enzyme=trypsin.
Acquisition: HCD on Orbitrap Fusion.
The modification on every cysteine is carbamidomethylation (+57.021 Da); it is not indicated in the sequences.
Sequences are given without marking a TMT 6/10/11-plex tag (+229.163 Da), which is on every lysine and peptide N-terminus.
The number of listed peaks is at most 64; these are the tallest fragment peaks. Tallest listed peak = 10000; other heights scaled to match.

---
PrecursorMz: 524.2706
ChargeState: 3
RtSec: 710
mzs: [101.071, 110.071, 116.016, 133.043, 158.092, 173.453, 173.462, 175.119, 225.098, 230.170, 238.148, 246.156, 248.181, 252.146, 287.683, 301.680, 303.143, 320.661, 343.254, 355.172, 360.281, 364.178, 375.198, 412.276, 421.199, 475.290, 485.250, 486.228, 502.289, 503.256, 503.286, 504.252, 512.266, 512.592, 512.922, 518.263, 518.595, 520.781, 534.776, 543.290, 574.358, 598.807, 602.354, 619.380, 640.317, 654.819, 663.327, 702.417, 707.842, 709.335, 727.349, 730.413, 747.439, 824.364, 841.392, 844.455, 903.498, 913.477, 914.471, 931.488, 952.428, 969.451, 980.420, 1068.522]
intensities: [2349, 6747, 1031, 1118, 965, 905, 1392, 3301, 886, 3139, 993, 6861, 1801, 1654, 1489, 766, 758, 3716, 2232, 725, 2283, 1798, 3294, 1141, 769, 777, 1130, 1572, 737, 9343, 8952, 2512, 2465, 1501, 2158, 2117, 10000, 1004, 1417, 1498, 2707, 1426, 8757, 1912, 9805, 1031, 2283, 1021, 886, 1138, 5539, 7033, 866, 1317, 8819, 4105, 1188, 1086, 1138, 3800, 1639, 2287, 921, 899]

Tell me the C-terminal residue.
Residue: arginine (R).

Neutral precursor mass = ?
1569.790 Da, which is the difference m/z − 1.00728 multiplied by 3.

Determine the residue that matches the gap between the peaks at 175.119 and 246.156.
The residue mass of alanine (A) is 71.037, which matches the gap of 71.037.

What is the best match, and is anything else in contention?
LCVQNSHQEAR (99%)

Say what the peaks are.
518.595: precursor-NH3^3, 640.317: y5, 503.256: y4, 503.286: b2, 841.392: y7, 602.354: b3, 730.413: b4, 246.156: y2, 110.071: immonium H, 727.349: y6, 844.455: b5, 931.488: b6, 320.661: y5^2, 175.119: y1, 375.198: y3, 230.170: whole tag, 574.358: a3, 101.071: immonium Q, 969.451: y8, 663.327: b9^2, 343.254: b1, 518.263: precursor-H2O^3, 364.178: y6^2, 952.428: y8-NH3, 486.228: y4-NH3, 598.807: b8^2, 534.776: b7^2, 824.364: y7-NH3, 903.498: a6, 709.335: y6-H2O, 485.250: y4-H2O, 133.043: immonium C(cam), 913.477: b6-H2O, 654.819: b9-NH3^2, 702.417: a4, 158.092: y1-NH3, 1068.522: y9, 225.098: int SH, 475.290: a2, 421.199: y7^2, 355.172: y6-H2O^2

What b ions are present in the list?
b1, b2, b3, b4, b5, b6, b7, b8 and b9.

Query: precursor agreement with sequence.
The calculated m/z equals 524.2701; accordingly, the error equals +1.0 ppm.

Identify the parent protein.
Cleavage stimulation factor subunit 2 tau variant (CSTF2T, Q9H0L4), residues 149 to 159.

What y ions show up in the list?
y1, y2, y3, y4, y5, y6, y7, y8 and y9.